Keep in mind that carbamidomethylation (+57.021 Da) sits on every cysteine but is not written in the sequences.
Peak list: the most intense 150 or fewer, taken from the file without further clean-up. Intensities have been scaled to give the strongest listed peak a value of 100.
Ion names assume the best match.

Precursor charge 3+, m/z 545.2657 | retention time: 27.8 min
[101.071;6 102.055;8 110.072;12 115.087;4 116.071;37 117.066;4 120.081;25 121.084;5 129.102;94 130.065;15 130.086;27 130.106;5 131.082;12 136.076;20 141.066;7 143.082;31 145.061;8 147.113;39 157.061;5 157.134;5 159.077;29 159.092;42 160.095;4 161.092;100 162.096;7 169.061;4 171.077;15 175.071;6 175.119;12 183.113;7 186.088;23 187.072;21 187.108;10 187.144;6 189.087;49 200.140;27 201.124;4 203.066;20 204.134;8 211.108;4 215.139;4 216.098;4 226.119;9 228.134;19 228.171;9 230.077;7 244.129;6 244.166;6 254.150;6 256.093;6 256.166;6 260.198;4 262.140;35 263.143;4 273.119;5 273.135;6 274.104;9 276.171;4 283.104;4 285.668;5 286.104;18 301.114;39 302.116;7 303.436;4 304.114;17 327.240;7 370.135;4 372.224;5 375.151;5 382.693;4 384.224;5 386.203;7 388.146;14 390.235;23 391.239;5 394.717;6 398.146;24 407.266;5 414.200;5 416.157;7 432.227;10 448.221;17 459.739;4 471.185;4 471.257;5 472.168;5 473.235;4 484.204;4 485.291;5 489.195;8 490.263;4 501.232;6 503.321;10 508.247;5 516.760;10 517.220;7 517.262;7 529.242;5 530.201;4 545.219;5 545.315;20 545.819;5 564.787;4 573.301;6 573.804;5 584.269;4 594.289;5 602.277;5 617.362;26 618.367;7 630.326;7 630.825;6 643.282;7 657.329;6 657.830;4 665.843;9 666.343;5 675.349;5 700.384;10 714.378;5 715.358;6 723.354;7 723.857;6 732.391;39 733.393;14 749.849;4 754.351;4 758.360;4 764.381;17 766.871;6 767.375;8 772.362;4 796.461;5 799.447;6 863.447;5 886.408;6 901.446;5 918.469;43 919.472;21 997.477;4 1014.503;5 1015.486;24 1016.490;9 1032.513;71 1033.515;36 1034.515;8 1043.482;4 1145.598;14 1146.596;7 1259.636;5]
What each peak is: y1-H2O (129.10); y1-NH3 (130.09); y1-H2O isotope (130.11); y1 (147.11); int(DA-CO) (159.08); Imm-W (159.09); Imm-W isotope (160.10); a2 (161.09); a2 isotope (162.10); b2-H2O (171.08); int(SD-CO) (175.07); int(AN) (186.09); int(DA) (187.07); y3-NH3^2+ (187.11); b2 (189.09); int(NI-CO) (200.14); int(SD) (203.07); int(NI) (228.13); int(N[+0.9840]N) (230.08); y2-H2O (244.13); int(SDA-H2O) (256.09); y2 (262.14); y2 isotope (263.14); int(SDA) (274.10); b3-H2O (286.10); int(DAN) (301.11); int(WN[+0.9840]) (302.12); b3 (304.11); y3-H2O (372.22); b4 (375.15); int(SDAN) (388.15); y3 (390.24); y3 isotope (391.24); int(DANI) (414.20); int(NWN[+0.9840]) (416.16); y7^2+ (459.74); b5-H2O (471.19); int(N[+0.9840]NLK) (471.26); b5-NH3 (472.17); b5 (489.20); y4 (503.32); y8-NH3^2+ (508.25); y8^2+ (516.76); y8^2+ isotope (517.26); int(INWN[+0.9840]) (529.24); int(NWN[+0.9840]N) (530.20); y9-NH3^2+ (564.79); y9^2+ (573.30); y9^2+ isotope (573.80); b6-H2O (584.27); b6 (602.28); y5 (617.36); y5 isotope (618.37); y10^2+ (630.33); y10^2+ isotope (630.83); y11-NH3^2+ (657.33); y11-NH3^2+ isotope (657.83); y11^2+ (665.84); y11^2+ isotope (666.34); y6-H2O (714.38); y6-NH3 (715.36); y12^2+ (723.35); y12^2+ isotope (723.86); y6 (732.39); y6 isotope (733.39); y13-NH3^2+ (758.36); y13^2+ (766.87); y13^2+ isotope (767.38); y7-NH3 (901.45); y7 (918.47); y7 isotope (919.47); y8-H2O (1014.50); y8-NH3 (1015.49); y8-NH3 isotope (1016.49); y8 (1032.51); y8 isotope (1033.52); y8 2nd isotope (1034.52); y9 (1145.60); y9 isotope (1146.60); y10 (1259.64)
Sequences that fit:
1. TSDANINWN[+0.9840]NLKDK, 0.95
Modified residues: deamidation on N9; Molecular formula: C69H108N20O26; Calculated mass: 1632.7744 Da; Intensity explained: 69%; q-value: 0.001; From protein: Serotransferrin (TF, Q29443); Residues: 457-470; Protein's organism: Bos taurus; Residues whose order the peaks leave open: none

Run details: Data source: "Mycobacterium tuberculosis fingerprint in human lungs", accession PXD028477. The study's record names Homo sapiens and Mycobacterium tuberculosis H37Rv. Sample details: material: exhaled breath condensate; extract: total protein, trypsin digest. Protease used: trypsin. The instrument in this experiment was Q Exactive HF-X.